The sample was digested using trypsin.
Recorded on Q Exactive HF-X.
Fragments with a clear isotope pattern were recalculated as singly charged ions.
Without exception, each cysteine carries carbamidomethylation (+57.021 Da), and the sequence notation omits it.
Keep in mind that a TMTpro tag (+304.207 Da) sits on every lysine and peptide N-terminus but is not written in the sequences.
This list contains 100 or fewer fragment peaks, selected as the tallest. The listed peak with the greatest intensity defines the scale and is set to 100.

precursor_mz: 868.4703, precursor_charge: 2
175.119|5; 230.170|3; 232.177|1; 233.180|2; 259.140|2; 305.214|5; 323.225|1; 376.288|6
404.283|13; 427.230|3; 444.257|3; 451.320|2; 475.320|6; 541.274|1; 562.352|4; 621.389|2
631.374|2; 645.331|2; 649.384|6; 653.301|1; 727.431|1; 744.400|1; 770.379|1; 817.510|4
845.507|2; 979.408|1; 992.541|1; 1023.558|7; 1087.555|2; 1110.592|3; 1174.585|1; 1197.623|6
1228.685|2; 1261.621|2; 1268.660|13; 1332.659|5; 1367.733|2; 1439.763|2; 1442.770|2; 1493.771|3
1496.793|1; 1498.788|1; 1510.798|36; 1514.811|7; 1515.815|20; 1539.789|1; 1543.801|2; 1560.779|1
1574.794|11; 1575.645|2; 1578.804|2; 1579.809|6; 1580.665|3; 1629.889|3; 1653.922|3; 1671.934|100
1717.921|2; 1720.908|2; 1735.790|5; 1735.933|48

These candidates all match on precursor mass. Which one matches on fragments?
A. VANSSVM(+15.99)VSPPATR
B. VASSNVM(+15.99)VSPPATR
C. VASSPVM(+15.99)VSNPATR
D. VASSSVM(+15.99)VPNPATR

VASSPVM(+15.99)VSNPATR, listed as C.

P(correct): 0.99
Ion assignments: [(175.12, "y1"), (444.26, "y4"), (645.33, "y6"), (744.40, "y7"), (1087.56, "y10"), (1174.59, "y11"), (1261.62, "y12"), (1332.66, "y13"), (404.28, "b1"), (475.32, "b2"), (562.35, "b3"), (649.38, "b4"), (845.51, "b6"), (992.54, "b7"), (259.14, "y2-NH3"), (427.23, "y4-NH3"), (541.27, "y5-NH3"), (1023.56, "y10-CH4SO"), (1110.59, "y11-CH4SO"), (1197.62, "y12-CH4SO"), (1268.66, "y13-CH4SO"), (631.37, "b4-H2O"), (1228.69, "b10-CH4SO"), (1442.77, "b12-H2O"), (1543.80, "b13-H2O"), (376.29, "a1"), (621.39, "a4"), (817.51, "a6"), (1735.93, "prec"), (305.21, "tag ion")]